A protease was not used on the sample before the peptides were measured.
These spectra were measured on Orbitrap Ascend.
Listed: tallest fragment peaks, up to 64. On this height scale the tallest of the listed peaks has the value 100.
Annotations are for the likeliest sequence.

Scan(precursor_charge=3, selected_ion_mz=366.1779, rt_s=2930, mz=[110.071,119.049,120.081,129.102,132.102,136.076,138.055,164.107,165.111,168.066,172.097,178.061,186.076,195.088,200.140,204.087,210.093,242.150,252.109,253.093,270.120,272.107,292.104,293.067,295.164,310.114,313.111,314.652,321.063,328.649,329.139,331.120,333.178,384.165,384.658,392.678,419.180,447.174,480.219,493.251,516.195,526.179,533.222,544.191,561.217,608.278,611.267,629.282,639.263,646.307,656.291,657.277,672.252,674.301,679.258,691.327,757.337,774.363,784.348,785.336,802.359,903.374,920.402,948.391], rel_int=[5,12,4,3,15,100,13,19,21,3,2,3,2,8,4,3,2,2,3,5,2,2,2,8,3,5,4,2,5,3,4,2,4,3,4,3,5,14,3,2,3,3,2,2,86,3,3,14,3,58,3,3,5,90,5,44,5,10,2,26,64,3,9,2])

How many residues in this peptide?
Number of residues: 9.

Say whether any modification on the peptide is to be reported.
No, nothing to report.

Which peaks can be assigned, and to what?
132.102 y1 +L, 295.164 y2 +Y, 195.088 b2 +GH, 310.114 b3 +D, 447.174 b4 +H, 561.217 b5 +N, 674.301 b6 +L, 802.359 b7 +Q, 292.104 b3-H2O, 544.191 b5-NH3, 272.107 b5-H2O 2+, 656.291 b6-H2O, 657.277 b6-NH3, 328.649 b6-H2O 2+, 329.139 b6-NH3 2+, 784.348 b7-H2O, 785.336 b7-NH3, 392.678 b7-H2O 2+, 948.391 b8-NH3, 419.180 a4, 533.222 a5, 646.307 a6, 774.363 a7, 242.150 internal LQ, 252.109 internal HN, 253.093 internal HD, 480.219 internal DHNL, 493.251 internal HNLQ, 110.071 imm H, 136.076 imm Y

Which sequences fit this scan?
GHDHNLQYL, very high, 99%

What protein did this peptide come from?
Tartrate-resistant acid phosphatase type 5 (ACP5, P13686), residues 239 to 247.

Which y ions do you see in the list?
y1 and y2.

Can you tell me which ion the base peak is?
m/z 136.076, ion imm Y, the immonium ion of tyrosine.